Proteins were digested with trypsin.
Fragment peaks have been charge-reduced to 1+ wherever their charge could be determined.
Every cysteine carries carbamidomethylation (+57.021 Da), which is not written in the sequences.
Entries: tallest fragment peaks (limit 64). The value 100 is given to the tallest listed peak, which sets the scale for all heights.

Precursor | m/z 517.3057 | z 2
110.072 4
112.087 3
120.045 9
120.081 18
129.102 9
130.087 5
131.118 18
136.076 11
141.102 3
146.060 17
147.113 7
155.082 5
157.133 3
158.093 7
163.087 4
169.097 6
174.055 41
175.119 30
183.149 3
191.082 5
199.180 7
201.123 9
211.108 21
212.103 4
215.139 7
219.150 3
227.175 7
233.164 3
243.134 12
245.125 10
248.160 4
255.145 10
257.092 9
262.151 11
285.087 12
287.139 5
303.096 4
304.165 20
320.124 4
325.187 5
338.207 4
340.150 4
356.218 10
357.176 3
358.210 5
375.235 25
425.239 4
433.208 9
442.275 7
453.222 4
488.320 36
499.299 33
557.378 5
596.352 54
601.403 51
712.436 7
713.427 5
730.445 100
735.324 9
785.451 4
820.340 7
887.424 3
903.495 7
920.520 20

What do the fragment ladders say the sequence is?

Neutral precursor mass: 1032.597 Da, from m/z 517.3057 at charge 2+.

y ladder, read from the C-terminal end, beginning with water plus a proton (19.018):
y1 175.119: +156.101 = R
y2 262.151: +87.032 = S
y3 375.235: +113.084 = L/I
y4 488.320: +113.085 = L/I
y5 601.403: +113.083 = L/I
y6 730.445: +129.042 = E
y7 920.520: +190.075 = W(+3.99)
Remainder from the last y ion to MH+: 113.08 = L/I

b ions read from the N-terminal end; the starting point is a proton (1.007):
b2 304.165: +303.158 = possibly F + R (order not shown)
b3 433.208: +129.043 = E

The peptide in the match is LW[+3.9949]ELLLSR, at 1032.597 Da by calculation. The masses do not tell L from I, so that choice is not read from the ladders.

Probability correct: 90%
Labelled peaks:
112.087: immonium R-NH3
158.093: y1-NH3
175.119: y1
199.180: internal-LL-CO
201.123: internal-LS
215.139: internal-EL-CO
227.175: internal-LL
243.134: internal-EL
245.125: y2-NH3
262.151: y2
304.165: b2
320.124: internal-W[+3.9949]E
338.207: internal-ELL-H2O
356.218: internal-ELL
358.210: y3-NH3
375.235: y3
433.208: b3
488.320: y4
601.403: y5
712.436: y6-H2O
730.445: y6
903.495: y7-NH3
920.520: y7